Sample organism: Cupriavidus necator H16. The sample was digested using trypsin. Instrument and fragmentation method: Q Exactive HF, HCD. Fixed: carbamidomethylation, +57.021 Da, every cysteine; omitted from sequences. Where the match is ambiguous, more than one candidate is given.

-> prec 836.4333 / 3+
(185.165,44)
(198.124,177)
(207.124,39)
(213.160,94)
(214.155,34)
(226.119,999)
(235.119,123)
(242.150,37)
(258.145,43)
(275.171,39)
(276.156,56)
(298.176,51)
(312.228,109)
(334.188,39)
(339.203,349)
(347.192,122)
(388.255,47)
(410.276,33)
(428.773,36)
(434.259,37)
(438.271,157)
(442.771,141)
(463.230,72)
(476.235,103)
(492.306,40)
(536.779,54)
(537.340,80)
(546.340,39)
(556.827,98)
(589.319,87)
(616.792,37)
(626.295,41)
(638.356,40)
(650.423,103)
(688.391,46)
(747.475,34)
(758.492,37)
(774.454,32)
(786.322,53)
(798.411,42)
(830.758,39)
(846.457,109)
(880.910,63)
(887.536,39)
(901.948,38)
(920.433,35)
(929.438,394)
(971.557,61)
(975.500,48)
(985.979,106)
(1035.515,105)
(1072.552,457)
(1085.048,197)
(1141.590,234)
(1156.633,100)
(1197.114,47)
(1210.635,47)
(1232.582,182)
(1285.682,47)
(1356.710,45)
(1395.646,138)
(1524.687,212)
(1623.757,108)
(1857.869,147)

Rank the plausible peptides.
PQIVVLPHVEYCPEGTVIEAEK
Assignment confidence: 99%

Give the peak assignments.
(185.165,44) [int. IV-28]
(198.124,177) [a2]
(207.124,39) [int. PH-28]
(213.160,94) [int. IV]
(214.155,34) [int. QI-28]
(226.119,999) [b2]
(235.119,123) [int. PH]
(242.150,37) [int. QI]
(258.145,43) [y2-18]
(275.171,39) [?]
(276.156,56) [y2]
(298.176,51) [?]
(312.228,109) [int. IVV]
(334.188,39) [int. PHV]
(339.203,349) [b3]
(347.192,122) [y3]
(388.255,47) [?]
(410.276,33) [a4]
(428.773,36) [?]
(434.259,37) [b8-17^2+]
(438.271,157) [b4]
(442.771,141) [b8^2+]
(463.230,72) [int. PHVE]
(476.235,103) [y4]
(492.306,40) [b9^2+]
(536.779,54) [y10^2+]
(537.340,80) [b5]
(546.340,39) [?]
(556.827,98) [b10^2+]
(589.319,87) [y5]
(616.792,37) [y11^2+]
(626.295,41) [int. PHVEY]
(638.356,40) [b11^2+]
(650.423,103) [b6]
(688.391,46) [y6]
(747.475,34) [b7]
(758.492,37) [?]
(774.454,32) [?]
(786.322,53) [int. PHVEYC]
(798.411,42) [?]
(830.758,39) [prec-17^3+]
(846.457,109) [y8]
(880.910,63) [y15^2+]
(887.536,39) [?]
(901.948,38) [b16-17^2+]
(920.433,35) [y16-18^2+]
(929.438,394) [y16^2+]
(971.557,61) [?]
(975.500,48) [y9]
(985.979,106) [y17^2+]
(1035.515,105) [y18^2+]
(1072.552,457) [y10]
(1085.048,197) [y19^2+]
(1141.590,234) [y20^2+]
(1156.633,100) [?]
(1197.114,47) [y21-17^2+]
(1210.635,47) [?]
(1232.582,182) [y11]
(1285.682,47) [?]
(1356.710,45) [?]
(1395.646,138) [y12]
(1524.687,212) [y13]
(1623.757,108) [y14]
(1857.869,147) [y16]